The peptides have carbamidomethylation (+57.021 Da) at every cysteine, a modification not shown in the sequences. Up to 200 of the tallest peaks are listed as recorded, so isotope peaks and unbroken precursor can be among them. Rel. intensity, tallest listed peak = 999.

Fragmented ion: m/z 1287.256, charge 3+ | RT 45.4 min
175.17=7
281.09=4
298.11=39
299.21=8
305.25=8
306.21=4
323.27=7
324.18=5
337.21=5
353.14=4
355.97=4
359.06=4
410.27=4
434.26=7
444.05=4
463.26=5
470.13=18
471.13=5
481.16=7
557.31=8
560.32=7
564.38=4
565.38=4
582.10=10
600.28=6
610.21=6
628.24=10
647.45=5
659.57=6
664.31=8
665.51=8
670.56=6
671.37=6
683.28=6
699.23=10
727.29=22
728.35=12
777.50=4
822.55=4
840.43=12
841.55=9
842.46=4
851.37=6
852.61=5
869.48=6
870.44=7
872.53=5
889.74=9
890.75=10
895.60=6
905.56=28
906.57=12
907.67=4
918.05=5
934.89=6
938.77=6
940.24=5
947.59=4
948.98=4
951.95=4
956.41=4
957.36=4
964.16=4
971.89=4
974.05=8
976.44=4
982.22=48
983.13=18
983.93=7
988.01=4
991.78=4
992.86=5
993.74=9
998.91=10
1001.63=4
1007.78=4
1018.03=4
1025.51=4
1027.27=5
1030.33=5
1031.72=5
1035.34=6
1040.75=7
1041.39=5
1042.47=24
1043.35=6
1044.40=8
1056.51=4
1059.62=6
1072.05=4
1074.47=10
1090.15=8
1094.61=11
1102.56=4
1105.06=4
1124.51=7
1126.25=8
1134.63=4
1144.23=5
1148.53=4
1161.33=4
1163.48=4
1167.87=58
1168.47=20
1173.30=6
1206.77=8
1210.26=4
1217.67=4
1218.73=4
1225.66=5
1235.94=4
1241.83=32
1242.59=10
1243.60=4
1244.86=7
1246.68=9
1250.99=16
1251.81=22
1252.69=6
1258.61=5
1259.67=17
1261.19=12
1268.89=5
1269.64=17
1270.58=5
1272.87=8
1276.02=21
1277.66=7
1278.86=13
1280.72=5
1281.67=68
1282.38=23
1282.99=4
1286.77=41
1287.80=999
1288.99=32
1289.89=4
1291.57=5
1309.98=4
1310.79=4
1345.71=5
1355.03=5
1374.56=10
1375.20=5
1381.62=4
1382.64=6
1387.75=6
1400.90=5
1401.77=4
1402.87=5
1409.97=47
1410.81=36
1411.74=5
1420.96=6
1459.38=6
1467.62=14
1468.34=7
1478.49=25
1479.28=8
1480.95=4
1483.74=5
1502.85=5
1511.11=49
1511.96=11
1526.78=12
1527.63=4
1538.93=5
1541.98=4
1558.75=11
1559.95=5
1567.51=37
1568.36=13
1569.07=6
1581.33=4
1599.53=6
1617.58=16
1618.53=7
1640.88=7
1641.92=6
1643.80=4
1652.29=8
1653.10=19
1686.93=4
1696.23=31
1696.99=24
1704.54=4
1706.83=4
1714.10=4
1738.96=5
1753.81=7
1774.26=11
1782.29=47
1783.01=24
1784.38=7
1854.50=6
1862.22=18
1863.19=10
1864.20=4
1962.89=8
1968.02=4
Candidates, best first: {"HCGDSAVLSDAGAVADRGPGWGNATSSENDKITEMQR": "99%"}
Molecular formula: C156H247N51O60S2
Explained intensity: 25%
Backbone bonds with an ion: 21 of 36
From protein: Uncharacterized protein (Tb10.26.0630, Q389K6)
Position in protein: 223-259
Protein's organism: Trypanosoma brucei
Order taken from the database: S9-D10, A11-G12, A13-D16, R17-G18, P19-W21, G22-N23, A24-E28, T33-E34, M35-Q36
Explained peaks:
175.17  y1
434.26  y3
664.31  y5
777.50  y6
905.56  y7
1134.63  y9
1167.87  y21(2+)
1345.71  y25(2+)
1409.97  y27(2+)
1511.11  y29(2+)
1567.51  y30(2+)
1652.29  y32(2+)
1696.23  y33(2+)
1753.81  y34(2+)
1782.29  y35(2+)
1862.22  y36(2+)
1241.83  y36(3+)
298.11  b2
470.13  b4
628.24  b6
727.29  b7
840.43  b8
1042.47  b10
1526.78  b16
870.44  b18(2+)
1040.75  b21(2+)
1126.25  b23(2+)
1420.96  b29(2+)
1478.49  b30(2+)
1706.83  y15-17
1251.81  y23-18(2+)
337.21  b3-18
610.21  b6-18
600.28  a6
1281.67  prec-18(3+)
471.13  b4 13C
728.35  b7 13C
906.57  y7 13C
1043.35  b10 13C
1527.63  b16 13C

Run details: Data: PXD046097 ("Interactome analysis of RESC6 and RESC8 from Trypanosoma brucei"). Taxon: Trypanosoma brucei. Recorded for this sample: strain: procyclic form 29-13; material: mitochondrial extract; extract: streptavidin pulldown of biotinylated proteins; genotype: RESC6-TurboID, RESC14 RNAi. Protease used: trypsin. MS2 spectra: HCD, acquired on Orbitrap Fusion Lumos. Fragments were measured at unit resolution, so match them within 0.5 m/z.